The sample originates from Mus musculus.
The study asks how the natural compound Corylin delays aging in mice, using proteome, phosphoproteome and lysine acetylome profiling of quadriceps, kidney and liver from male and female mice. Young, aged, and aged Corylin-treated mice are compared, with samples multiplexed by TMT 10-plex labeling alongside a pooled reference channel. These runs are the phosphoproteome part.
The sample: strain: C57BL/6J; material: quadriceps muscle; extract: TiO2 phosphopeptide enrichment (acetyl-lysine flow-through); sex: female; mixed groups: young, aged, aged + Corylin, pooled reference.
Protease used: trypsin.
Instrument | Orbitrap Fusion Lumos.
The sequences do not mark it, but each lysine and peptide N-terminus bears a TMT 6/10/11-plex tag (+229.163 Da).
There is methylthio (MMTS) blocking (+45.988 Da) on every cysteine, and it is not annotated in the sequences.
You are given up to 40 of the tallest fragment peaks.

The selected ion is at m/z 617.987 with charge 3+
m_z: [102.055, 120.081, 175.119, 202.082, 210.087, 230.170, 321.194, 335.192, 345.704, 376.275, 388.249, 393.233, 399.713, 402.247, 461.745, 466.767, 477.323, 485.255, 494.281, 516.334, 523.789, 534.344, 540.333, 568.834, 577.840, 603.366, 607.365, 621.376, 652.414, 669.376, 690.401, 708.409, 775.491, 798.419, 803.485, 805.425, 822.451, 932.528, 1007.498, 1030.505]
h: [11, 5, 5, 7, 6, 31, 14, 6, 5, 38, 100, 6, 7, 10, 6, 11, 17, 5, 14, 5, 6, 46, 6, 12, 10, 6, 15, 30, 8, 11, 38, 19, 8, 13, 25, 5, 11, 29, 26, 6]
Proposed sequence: YTLT[Phospho]LENSSGTK 0.99
Elemental formula: C72[13C]8H133N16[15N]2O29P
Calculated mass: 1850.9433 Da
Explained intensity: 58%
Bonds covered: 9 of 11
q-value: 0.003
Peaks accounted for: imm E = 102.055 | internal NS = 202.082 | cleaved tag = 230.170 | y5-H2O^2+ = 345.704 | y1 = 376.275 | b1 = 393.233 | y2 = 477.323 | b2 = 494.281 | y3-H2O = 516.334 | y8-H2O^2+ = 523.789 | y3 = 534.344 | y4-H2O = 603.366 | b3 = 607.365 | y4 = 621.376 | b4-H3PO4 = 690.401 | y5 = 708.409 | b5-H3PO4 = 803.485 | y6-NH3 = 805.425 | y6 = 822.451 | b6-H3PO4 = 932.528 | b6 = 1030.505